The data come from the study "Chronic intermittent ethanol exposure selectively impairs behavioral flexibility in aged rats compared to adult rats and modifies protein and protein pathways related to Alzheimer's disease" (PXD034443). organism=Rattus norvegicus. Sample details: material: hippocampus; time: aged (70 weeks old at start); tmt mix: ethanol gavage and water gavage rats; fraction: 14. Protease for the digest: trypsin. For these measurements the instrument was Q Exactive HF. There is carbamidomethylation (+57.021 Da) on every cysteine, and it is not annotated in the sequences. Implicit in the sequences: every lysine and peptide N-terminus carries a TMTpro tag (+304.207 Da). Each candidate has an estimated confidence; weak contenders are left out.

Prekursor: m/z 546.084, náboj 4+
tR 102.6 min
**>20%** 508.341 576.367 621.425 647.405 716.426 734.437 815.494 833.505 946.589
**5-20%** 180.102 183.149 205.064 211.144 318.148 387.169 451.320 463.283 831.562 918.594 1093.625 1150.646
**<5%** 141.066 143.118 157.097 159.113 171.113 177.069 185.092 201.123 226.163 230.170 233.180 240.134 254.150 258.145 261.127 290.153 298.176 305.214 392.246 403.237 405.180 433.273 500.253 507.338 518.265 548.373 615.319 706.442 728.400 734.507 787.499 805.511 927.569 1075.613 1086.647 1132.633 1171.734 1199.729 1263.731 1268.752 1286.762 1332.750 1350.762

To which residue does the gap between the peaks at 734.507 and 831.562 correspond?
The gap is 97.055, which matches proline (P), residue mass 97.053.

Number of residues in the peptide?
Residue count: 16.

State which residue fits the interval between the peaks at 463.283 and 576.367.
The gap is 113.084, which matches leucine or isoleucine (L/I), residue mass 113.084.

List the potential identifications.
1. SALASVIM(ox)GLSPILGK, probability 0.99

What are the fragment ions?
{"y1+": 451.32, "y1++": 226.16, "y2+": 508.34, "y3+": 621.43, "y4+": 734.51, "y5+": 831.56, "y6+": 918.59, "b1+": 392.25, "b2+": 463.28, "b3+": 576.37, "b4+": 647.41, "b5+": 734.44, "b6+": 833.51, "b7+": 946.59, "b8+": 1093.63, "b9+": 1150.65, "b10+": 1263.73, "b11+": 1350.76, "y7-H2O++": 507.34, "y9-CH4SO+": 1171.73, "b5-H2O+": 716.43, "b6-H2O+": 815.49, "b8-H2O+": 1075.61, "b9-CH4SO+": 1086.65, "b9-H2O+": 1132.63, "b10-CH4SO+": 1199.73, "b11-CH4SO+": 1286.76, "b11-H2O+": 1332.75, "a3+": 548.37, "a5+": 706.44, "a6+": 805.51, "int(GL-CO)": 143.12, "int(SP-CO)": 157.10, "int(GL)": 171.11, "int(M(ox)G-CO)": 177.07, "int(PI-CO)": 183.15, "int(SP)": 185.09, "int(LS)": 201.12, "int(M(ox)G)": 205.06, "int(PI)": 211.14, "int(ASV-H2O)": 240.13, "int(ASV)": 258.15, "int(IM(ox))": 261.13, "int(LSP)": 298.18, "int(IM(ox)G)": 318.15, "int(M(ox)GLS)": 405.18, "cleaved tag": 305.21}

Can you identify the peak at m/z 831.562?
The annotation at m/z 831.562 is y5+, which stands for the last 5 residues (PILGK), charge 1+.

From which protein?
Protein phosphatase 2 scaffold subunit A alpha (Ppp2r1a, A0ABK0M661), residues 343 to 358.